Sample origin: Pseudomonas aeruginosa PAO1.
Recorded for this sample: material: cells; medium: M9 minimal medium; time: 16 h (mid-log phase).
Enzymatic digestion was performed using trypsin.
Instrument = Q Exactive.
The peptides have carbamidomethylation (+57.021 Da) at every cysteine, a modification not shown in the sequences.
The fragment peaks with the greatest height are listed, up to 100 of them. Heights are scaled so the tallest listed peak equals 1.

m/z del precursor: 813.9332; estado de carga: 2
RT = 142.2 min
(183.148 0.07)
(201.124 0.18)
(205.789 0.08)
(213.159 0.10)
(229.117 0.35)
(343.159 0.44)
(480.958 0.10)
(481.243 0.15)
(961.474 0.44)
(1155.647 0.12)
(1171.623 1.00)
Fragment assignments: 961.474 (y8); 481.243 (y8^2); 1171.623 (y10 +PI); 229.117 (b2 +DL); 343.159 (b3 +N); 201.124 (a2)
Proposed peptide: DLNIPIPNNGYLQR (fairly high, 90%)
Formula: C72H115N21O22
Calculated mass: 1625.8526 Da
Error: -0.4 ppm
Explained intensity: 85%
Protein match: Uracil-DNA glycosylase (ung, Q9I5H9)
Residues the ladder does not order: D1-L2, P5-I6, P7-R14